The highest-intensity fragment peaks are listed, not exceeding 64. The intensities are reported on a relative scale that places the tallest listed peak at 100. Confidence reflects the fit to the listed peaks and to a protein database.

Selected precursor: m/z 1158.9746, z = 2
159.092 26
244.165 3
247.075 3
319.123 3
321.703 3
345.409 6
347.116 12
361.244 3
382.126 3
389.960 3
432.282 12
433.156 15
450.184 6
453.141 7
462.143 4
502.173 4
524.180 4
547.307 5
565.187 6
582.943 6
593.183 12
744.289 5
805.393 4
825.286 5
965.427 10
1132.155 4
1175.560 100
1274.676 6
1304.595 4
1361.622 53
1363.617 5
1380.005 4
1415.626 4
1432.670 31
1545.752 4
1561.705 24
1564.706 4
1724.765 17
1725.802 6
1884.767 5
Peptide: MDWC(cam)YEAGEPLC(cam)EEDATLK, high, 99%
Molecular formula: C98H145N23O36S3
Theoretical neutral mass: 2315.9385 Da
Error: -1.6 ppm
Share of listed intensity explained: 83%
Cleavages seen: 13 of 18
Protein: Ubiquitin carboxyl-terminal hydrolase 40 (USP40, Q9NVE5)
Location: 891-909
Measured neutral mass: 2315.935 Da
Residues the ladder does not order: M1-D2, P10-L11, T17-K19
Matched peaks:
159.092,immonium W
247.075,b2
319.123,internal WC(cam)-28
347.116,internal WC(cam)
361.244,y3
432.282,y4
433.156,b3
453.141,internal C(cam)YE
462.143,internal DWC(cam)
524.180,internal C(cam)YEA
547.307,y5
565.187,a4
593.183,b4
744.289,internal PLC(cam)EED
805.393,y7
965.427,y8
1175.560,y10
1304.595,y11
1361.622,y12
1415.626,y13-17
1432.670,y13
1561.705,y14
1724.765,y15

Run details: Sampled organism(s): Homo sapiens. Conditions of this sample: run type: fraction series; strain: Hep3B; material: cells; health: hepatocellular carcinoma; method: Q Exactive, data-dependent LC-MS/MS; fraction: fraction 20. Spectra were acquired by HCD fragmentation.